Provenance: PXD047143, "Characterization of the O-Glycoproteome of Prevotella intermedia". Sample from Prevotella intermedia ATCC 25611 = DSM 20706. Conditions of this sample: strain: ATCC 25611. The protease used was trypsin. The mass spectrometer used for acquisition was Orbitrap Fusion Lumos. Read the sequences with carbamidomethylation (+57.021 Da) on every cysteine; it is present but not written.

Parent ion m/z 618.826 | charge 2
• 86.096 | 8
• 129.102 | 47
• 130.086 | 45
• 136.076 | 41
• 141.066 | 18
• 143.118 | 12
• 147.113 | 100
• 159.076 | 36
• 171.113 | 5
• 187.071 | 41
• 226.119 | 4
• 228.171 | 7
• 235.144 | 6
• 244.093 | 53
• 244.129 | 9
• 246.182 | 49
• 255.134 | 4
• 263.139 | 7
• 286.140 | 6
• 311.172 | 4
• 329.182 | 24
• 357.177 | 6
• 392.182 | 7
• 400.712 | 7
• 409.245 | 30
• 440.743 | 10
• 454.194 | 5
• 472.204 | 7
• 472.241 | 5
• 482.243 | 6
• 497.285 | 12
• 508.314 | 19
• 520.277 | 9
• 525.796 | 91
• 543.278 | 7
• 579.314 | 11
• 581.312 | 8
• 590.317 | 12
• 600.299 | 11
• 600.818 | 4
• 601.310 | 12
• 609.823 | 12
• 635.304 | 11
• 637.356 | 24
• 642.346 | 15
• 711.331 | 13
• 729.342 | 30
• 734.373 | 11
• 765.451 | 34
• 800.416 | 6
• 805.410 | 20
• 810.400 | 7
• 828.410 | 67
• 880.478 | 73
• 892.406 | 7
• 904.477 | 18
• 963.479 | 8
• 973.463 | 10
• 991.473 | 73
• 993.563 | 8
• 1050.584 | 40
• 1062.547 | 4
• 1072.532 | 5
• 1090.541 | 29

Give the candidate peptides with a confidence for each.
GEGLDKEVYVK (99%)

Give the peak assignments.
147.113: y1+
246.182: y2+
409.245: y3+
508.314: y4+
637.356: y5+
765.451: y6+
880.478: y7+
440.743: y7++
993.563: y8+
497.285: y8++
1050.584: y9+
525.796: y9++
590.317: y10++
187.071: b2+
244.093: b3+
357.177: b4+
472.204: b5+
600.299: b6+
729.342: b7+
828.410: b8+
991.473: b9+
1090.541: b10+
129.102: y1-H2O+
130.086: y1-NH3+
228.171: y2-H2O+
581.312: y10-H2O++
454.194: b5-H2O+
711.331: b7-H2O+
810.400: b8-H2O+
973.463: b9-H2O+
1072.532: b10-H2O+
159.076: a2+
329.182: a4+
800.416: a8+
963.479: a9+
1062.547: a10+
609.823: prec-H2O++
143.118: int GL-CO
171.113: int GL
235.144: int VY-CO
244.129: int DK
263.139: int VY
286.140: int GLD
392.182: int EVY
472.241: int DKEV
520.277: int KEVY
86.096: imm L/I
136.076: imm Y

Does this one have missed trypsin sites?
The missed-cleavage count is 1, with no cut after K6.

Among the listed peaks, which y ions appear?
y1, y2, y3, y4, y5, y6, y7, y8, y9 and y10.

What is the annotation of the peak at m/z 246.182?
The identity of the m/z 246.182 peak is y2+: the last 2 residues (VK), charge 1+.